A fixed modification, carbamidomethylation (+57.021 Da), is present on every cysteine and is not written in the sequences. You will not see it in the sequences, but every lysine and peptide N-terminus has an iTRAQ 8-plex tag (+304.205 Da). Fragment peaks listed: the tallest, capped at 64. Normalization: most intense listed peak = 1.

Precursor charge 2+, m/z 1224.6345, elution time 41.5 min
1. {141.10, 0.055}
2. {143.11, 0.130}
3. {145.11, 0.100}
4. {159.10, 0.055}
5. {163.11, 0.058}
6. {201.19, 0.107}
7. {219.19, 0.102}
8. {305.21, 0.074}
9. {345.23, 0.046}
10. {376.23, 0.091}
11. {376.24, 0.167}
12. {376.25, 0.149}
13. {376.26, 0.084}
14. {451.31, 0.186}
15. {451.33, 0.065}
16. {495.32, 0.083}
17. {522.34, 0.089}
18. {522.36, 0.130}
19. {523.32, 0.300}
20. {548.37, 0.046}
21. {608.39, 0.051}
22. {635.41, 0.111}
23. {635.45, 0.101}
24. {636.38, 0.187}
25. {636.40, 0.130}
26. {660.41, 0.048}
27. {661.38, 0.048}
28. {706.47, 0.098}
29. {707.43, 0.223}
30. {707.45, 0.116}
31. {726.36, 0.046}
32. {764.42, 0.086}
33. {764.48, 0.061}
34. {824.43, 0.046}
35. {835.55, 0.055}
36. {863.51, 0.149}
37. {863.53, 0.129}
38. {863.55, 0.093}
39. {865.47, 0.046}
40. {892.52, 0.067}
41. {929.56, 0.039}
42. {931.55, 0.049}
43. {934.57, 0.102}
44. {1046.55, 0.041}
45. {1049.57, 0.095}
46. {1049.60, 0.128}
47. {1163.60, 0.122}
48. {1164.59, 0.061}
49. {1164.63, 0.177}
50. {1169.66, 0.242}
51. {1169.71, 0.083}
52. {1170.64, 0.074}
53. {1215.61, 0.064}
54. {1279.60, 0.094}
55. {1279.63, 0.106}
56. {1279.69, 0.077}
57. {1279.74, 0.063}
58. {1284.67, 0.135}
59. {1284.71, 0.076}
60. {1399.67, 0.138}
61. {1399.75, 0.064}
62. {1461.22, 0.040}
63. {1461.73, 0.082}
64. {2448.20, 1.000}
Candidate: AFIAGVADDN(deam)GYGWAIAK
Estimated confidence: 98%
Lower-ranked matches: none found
PTMs: deamidation on N10
Elemental formula: C99[13C]14H170N26[15N]2O32
Calculated monoisotopic mass: 2447.2946 Da
Bond coverage: 12 of 17
Explained peaks: {"305.21": "tag ion", "376.25": "b1", "495.32": "a2", "522.36": "y2", "523.32": "b2", "635.45": "y3", "636.40": "b3", "706.47": "y4", "707.43": "b4", "863.53": "b6", "934.57": "b7", "1049.60": "b8", "1164.63": "b9", "1169.66": "y8", "1279.63": "b10", "1284.67": "y9"}

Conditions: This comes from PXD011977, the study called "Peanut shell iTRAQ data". This sample is of Arachis hypogaea origin. Sample details: run type: fraction series; material: shell; extract: high-pH reversed-phase peptide fraction; itraq channels: mixed treatment conditions. Proteolysis was carried out with trypsin. Analysis was carried out on TripleTOF 5600.